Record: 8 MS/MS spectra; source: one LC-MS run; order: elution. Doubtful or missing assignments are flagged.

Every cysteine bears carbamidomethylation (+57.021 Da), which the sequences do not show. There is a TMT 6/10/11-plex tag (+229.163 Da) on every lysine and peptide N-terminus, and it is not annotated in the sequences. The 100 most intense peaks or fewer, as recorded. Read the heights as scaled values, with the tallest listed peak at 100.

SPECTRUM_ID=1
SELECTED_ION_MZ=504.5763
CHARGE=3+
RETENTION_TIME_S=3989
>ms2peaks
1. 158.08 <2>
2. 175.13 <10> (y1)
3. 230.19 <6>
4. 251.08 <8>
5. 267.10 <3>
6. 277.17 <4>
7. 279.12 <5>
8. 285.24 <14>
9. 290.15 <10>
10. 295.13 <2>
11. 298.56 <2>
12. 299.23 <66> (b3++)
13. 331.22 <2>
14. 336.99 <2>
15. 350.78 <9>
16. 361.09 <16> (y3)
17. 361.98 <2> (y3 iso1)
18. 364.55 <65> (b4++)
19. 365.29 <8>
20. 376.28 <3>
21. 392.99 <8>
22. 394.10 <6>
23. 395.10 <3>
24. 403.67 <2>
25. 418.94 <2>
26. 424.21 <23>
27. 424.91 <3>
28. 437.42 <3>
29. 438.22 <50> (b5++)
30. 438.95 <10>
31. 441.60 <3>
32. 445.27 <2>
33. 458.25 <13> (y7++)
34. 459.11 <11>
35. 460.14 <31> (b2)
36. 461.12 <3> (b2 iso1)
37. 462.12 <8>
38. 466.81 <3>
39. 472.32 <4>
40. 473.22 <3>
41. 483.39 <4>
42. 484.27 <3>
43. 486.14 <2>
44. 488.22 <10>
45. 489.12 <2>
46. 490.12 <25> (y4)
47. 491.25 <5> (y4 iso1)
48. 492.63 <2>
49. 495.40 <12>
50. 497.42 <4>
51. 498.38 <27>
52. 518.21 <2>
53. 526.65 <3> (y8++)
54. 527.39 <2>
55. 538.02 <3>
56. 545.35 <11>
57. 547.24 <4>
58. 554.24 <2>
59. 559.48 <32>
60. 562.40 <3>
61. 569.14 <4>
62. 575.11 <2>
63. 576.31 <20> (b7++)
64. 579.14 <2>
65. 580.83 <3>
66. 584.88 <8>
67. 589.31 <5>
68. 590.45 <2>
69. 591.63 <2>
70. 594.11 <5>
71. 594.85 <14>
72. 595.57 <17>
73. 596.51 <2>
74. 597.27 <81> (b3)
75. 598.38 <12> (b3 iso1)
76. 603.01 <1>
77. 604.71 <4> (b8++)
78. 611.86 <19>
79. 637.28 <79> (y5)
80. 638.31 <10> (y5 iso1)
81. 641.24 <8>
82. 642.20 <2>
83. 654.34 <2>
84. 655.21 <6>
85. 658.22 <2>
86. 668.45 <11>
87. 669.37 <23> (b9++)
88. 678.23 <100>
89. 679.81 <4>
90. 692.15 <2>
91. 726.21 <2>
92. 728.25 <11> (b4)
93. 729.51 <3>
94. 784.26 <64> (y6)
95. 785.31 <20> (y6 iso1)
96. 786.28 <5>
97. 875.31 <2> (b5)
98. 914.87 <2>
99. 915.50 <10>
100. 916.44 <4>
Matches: {"TEHMFFQ[Deamidated]GER": 0.99}
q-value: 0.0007 | Taxon: Paratrimastix pyriformis

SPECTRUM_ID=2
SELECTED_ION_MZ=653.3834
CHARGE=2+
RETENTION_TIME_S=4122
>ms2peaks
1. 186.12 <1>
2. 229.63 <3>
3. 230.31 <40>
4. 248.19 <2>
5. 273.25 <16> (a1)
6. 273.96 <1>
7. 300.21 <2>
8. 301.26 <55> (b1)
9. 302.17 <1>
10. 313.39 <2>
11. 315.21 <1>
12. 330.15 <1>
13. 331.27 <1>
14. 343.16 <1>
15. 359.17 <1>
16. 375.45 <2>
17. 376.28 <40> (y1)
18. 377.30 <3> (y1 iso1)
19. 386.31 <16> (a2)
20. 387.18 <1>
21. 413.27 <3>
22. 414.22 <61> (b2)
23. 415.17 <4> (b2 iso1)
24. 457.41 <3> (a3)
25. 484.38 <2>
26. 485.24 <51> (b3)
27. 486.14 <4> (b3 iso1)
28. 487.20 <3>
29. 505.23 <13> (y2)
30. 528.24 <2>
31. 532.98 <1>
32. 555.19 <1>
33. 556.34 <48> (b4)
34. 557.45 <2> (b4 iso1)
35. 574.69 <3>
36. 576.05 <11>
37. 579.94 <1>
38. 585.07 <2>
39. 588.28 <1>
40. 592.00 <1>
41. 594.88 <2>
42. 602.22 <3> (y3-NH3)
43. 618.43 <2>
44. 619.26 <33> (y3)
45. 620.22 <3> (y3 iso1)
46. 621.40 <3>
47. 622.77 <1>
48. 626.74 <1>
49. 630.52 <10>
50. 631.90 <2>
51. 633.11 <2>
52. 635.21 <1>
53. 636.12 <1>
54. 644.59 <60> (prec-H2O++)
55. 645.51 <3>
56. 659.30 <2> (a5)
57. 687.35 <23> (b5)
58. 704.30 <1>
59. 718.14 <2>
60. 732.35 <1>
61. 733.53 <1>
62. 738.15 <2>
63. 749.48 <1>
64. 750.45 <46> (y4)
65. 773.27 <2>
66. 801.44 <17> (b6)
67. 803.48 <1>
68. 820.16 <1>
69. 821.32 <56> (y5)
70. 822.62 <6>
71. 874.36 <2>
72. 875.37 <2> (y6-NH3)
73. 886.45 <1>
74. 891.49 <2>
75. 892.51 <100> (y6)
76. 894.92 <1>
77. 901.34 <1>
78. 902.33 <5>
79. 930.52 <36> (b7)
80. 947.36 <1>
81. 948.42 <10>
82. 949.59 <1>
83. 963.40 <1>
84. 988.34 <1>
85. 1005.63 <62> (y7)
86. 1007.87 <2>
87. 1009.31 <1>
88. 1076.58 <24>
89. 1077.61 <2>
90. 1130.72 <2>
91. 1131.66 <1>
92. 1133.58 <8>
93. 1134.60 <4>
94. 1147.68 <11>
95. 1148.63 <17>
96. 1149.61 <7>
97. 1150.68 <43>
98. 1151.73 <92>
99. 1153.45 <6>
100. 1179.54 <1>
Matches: {"AIAAMNEK": 0.99}
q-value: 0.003 | Taxon: Paratrimastix pyriformis | Peptide ends: one end was not made by the enzyme

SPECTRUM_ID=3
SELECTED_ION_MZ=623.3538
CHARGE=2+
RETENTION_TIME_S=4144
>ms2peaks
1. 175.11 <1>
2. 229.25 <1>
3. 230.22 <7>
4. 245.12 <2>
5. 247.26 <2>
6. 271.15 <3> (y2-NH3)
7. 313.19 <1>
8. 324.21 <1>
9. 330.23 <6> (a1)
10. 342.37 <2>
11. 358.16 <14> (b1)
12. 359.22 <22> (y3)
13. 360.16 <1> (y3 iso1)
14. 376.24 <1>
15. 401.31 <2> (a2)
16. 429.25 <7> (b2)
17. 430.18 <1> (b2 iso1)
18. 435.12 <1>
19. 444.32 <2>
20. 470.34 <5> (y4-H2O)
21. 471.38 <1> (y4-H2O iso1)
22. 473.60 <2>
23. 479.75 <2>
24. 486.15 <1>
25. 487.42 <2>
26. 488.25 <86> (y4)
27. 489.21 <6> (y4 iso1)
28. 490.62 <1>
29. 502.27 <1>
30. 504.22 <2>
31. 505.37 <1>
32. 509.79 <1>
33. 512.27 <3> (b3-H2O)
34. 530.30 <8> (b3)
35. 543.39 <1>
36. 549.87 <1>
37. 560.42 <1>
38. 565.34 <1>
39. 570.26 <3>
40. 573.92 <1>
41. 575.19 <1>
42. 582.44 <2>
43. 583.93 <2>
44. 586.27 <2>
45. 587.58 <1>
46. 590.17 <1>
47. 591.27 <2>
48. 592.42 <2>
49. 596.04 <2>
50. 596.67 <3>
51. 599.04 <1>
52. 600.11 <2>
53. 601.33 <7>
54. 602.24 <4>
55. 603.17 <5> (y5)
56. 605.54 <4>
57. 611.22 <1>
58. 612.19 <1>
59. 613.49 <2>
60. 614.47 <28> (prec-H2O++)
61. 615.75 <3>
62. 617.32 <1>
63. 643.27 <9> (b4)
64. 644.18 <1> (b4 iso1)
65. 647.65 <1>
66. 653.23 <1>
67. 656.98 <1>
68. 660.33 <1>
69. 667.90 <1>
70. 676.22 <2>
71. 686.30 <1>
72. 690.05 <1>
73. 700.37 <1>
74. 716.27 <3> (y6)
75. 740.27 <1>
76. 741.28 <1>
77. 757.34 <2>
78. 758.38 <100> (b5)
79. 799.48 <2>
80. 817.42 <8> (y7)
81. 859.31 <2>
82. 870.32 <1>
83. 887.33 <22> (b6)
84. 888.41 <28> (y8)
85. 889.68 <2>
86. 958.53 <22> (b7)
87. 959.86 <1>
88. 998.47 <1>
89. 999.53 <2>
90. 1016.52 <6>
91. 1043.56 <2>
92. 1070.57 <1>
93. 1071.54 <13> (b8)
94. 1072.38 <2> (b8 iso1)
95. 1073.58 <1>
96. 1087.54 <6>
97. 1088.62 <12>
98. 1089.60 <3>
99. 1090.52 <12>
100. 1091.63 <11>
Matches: {"QATIDEALR": 0.99}
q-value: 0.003 | Taxon: Paratrimastix pyriformis | Peptide ends: one end was not made by the enzyme

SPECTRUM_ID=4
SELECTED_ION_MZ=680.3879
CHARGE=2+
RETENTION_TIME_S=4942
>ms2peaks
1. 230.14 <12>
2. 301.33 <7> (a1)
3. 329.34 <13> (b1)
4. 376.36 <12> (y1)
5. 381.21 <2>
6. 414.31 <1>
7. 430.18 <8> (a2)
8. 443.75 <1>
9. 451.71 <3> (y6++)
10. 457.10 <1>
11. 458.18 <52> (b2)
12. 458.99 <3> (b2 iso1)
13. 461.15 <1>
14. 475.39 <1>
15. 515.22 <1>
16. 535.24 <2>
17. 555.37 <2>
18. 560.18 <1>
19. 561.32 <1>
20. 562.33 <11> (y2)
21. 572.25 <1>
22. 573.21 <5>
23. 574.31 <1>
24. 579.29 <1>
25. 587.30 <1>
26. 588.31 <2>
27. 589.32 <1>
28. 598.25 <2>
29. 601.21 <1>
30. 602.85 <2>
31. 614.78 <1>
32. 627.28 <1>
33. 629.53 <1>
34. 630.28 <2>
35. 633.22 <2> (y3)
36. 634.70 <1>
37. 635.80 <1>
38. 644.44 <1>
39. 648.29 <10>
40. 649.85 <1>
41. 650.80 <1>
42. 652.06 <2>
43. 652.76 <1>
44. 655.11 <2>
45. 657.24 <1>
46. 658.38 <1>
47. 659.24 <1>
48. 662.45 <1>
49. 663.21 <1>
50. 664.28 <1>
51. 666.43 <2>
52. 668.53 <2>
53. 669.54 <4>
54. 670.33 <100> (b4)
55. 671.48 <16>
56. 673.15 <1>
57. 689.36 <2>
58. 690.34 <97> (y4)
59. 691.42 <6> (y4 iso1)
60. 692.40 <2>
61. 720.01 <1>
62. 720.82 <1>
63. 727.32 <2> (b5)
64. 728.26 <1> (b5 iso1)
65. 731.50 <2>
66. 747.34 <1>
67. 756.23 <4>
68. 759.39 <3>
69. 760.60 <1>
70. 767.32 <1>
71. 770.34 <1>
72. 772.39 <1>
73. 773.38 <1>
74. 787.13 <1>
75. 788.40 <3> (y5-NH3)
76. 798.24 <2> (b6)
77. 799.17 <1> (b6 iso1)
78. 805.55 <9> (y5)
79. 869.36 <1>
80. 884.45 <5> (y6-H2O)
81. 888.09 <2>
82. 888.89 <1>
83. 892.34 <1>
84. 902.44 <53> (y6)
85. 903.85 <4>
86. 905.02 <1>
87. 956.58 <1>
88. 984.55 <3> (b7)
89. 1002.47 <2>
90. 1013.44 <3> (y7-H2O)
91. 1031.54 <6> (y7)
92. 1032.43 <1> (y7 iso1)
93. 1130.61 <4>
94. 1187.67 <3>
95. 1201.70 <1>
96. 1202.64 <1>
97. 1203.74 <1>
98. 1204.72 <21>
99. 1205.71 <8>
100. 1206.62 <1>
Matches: {"VEPN[Deamidated]GAWK": 0.98}
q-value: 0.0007 | Taxon: Paratrimastix pyriformis

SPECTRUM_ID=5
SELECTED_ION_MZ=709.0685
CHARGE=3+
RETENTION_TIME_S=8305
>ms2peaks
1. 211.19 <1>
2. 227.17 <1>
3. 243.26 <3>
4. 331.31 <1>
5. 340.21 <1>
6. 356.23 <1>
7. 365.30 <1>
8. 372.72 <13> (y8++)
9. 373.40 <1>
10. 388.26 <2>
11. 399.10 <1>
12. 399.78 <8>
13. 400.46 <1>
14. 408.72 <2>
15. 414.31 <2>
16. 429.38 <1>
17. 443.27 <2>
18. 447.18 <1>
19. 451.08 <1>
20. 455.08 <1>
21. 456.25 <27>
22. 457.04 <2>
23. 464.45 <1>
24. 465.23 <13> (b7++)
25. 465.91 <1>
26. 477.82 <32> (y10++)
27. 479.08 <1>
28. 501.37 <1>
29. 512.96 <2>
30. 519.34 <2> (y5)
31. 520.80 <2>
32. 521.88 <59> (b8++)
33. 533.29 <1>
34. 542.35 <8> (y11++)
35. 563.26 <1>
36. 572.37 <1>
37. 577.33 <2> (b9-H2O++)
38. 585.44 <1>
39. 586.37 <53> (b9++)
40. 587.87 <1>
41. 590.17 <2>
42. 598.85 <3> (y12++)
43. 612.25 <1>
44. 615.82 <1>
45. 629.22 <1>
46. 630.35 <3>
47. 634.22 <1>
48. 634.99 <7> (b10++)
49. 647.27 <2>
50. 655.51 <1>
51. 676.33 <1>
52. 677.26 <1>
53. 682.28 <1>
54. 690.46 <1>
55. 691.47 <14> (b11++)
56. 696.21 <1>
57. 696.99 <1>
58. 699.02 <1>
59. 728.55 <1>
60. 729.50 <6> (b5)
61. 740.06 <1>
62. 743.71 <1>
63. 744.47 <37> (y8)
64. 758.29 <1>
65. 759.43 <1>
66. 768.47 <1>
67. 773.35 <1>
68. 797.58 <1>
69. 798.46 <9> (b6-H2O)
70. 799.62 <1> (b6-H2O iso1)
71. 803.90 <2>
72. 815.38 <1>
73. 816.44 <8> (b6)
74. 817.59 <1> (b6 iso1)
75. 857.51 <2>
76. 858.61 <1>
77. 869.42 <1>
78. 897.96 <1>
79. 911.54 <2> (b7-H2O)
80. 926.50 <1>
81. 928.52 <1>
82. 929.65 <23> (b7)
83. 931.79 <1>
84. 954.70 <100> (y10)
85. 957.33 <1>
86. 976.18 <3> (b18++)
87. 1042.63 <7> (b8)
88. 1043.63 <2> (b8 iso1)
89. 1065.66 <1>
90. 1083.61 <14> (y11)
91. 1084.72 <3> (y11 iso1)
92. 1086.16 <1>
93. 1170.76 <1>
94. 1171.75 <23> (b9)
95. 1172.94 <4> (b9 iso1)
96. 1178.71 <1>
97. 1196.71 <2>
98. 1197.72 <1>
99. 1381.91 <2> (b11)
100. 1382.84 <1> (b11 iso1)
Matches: {"AISEVSLLEPLPGAMGGVR": 0.99}
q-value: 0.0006 | Taxon: Paratrimastix pyriformis | Peptide ends: one end was not made by the enzyme

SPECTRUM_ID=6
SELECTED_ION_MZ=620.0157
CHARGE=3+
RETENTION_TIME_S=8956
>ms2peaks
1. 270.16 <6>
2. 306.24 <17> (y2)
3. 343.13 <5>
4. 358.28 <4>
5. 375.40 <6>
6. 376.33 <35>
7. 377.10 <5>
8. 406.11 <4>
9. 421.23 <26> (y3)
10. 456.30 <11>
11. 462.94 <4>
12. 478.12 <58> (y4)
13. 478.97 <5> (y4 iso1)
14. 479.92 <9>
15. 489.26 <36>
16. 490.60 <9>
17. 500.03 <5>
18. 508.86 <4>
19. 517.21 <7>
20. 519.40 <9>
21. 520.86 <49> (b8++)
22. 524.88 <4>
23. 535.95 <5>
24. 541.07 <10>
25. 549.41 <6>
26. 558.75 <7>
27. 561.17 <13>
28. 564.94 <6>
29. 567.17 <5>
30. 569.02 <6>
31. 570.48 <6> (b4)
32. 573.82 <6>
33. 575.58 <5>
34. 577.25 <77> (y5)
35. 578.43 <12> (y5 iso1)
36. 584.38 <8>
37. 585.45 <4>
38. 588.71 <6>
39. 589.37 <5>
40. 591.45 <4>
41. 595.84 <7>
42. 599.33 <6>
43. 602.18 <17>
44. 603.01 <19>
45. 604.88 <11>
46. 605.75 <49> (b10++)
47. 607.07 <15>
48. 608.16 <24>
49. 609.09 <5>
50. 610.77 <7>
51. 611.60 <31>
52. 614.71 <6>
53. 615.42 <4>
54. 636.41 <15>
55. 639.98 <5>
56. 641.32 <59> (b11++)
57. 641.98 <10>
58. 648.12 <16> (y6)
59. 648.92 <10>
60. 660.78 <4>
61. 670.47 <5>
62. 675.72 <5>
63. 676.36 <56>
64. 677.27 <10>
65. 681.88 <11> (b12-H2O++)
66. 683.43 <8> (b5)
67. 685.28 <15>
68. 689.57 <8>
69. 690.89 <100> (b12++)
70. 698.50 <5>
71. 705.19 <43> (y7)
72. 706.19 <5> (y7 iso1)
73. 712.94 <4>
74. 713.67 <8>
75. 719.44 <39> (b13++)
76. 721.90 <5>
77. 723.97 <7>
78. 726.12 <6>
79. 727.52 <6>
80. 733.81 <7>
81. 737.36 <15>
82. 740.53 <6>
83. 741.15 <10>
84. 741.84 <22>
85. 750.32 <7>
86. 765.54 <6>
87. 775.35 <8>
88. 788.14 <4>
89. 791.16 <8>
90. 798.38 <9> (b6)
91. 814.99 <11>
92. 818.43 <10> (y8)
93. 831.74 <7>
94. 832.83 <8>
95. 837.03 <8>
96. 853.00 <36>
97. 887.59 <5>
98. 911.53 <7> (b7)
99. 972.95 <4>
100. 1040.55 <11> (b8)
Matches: {"VLAGLDLELGAVGDMR": 0.99}
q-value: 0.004 | Taxon: Paratrimastix pyriformis | Peptide ends: one end was not made by the enzyme

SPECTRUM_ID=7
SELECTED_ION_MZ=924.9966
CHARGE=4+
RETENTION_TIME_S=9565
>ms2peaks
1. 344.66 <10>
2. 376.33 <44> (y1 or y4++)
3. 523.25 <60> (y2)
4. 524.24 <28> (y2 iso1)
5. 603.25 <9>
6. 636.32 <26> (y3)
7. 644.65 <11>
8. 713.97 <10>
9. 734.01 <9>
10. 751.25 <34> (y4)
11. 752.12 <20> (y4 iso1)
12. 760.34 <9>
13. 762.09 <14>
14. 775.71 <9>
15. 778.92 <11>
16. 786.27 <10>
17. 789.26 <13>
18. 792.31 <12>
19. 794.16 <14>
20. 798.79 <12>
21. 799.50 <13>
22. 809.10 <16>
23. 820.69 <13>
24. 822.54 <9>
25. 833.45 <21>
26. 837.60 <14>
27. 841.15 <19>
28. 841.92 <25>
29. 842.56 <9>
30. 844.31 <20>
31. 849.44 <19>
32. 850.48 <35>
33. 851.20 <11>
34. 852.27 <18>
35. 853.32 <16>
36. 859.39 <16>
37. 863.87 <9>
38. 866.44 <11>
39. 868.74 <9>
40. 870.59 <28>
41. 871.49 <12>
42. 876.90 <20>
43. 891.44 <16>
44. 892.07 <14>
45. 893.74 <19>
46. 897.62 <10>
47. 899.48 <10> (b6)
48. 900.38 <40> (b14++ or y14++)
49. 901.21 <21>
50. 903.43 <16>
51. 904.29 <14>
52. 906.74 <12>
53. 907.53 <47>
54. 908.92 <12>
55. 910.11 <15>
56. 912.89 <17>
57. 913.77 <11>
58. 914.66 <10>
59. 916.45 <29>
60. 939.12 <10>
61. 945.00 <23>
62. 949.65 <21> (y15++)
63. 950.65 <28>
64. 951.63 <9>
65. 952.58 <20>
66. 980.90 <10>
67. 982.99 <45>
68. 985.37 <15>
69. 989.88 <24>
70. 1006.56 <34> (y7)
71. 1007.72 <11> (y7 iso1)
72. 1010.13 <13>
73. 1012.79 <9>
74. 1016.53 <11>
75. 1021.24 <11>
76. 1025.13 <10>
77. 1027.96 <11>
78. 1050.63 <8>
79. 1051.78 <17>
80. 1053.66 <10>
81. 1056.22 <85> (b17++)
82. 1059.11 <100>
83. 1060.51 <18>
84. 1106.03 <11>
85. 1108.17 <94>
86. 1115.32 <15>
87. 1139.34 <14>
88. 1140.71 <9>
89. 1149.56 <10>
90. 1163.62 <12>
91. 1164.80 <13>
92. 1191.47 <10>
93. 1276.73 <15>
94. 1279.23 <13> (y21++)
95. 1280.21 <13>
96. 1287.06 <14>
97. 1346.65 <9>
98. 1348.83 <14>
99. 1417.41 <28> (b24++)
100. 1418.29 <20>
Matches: {"LLVDDNLQQDDN[Deamidated]SVVLVHPNTMAALDLFK": 0.35, "LLVDDNLQQ[Deamidated]DDNSVVLVHPNTMAALDLFK": 0.25, "LLVDDNLQQDDNSVVLVHPN[Deamidated]TMAALDLFK": 0.25, "LLVDDNLQQDDNSVVLVHPNTMAALDLFK as its M+1 isotope": 0.05}
Taxon: Paratrimastix pyriformis

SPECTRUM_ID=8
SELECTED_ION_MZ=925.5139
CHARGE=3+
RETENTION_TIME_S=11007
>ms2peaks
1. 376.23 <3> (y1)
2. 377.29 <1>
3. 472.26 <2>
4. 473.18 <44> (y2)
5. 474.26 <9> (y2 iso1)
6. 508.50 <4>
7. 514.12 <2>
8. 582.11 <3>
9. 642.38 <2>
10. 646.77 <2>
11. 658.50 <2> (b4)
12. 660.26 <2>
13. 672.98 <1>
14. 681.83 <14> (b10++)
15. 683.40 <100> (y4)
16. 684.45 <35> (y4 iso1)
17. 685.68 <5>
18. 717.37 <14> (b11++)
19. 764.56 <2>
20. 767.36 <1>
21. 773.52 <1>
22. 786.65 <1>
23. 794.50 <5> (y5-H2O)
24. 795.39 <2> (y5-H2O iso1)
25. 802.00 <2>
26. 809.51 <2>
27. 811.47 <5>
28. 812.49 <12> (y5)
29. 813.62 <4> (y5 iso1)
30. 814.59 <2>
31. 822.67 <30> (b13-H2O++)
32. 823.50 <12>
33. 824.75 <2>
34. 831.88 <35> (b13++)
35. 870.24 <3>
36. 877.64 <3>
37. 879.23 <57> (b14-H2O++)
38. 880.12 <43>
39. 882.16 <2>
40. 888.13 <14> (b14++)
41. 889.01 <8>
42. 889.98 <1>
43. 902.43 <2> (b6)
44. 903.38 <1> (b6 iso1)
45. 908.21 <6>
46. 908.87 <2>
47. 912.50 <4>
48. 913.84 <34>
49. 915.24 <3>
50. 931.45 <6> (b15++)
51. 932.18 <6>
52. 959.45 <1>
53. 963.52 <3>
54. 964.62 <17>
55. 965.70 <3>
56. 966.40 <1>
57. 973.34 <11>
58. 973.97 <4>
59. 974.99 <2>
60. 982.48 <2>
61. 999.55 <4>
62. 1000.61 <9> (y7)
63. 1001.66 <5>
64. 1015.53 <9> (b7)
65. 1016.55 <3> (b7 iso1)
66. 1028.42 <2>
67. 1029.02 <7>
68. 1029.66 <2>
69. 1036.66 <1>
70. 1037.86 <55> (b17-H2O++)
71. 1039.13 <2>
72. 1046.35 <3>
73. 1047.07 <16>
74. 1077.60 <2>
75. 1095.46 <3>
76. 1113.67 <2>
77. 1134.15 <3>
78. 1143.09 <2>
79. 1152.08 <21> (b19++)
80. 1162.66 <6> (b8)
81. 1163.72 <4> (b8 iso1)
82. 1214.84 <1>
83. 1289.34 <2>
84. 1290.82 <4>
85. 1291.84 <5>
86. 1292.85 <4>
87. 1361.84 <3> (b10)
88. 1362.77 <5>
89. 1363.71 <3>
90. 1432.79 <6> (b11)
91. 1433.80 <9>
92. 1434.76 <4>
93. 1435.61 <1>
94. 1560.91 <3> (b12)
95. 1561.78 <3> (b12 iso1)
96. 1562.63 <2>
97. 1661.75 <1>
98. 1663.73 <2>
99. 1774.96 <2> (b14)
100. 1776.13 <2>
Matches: {"VDTIDELFQAAQTLSTQ[Deamidated]PLPK": 0.75, "VDTIDELFQ[Deamidated]AAQTLSTQPLPK": 0.15}
The site of the modification is ambiguous.
Taxon: Paratrimastix pyriformis

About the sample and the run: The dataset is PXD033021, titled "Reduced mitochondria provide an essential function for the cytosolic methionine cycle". Sample: Paratrimastix pyriformis. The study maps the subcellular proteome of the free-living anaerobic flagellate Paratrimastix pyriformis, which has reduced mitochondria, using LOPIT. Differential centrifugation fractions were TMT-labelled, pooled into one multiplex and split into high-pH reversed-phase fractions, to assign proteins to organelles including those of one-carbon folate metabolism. Enzyme used for proteolysis: trypsin. Instrument = Orbitrap Fusion; fragmentation = CID. Expect fragment mass errors of up to 0.5 m/z.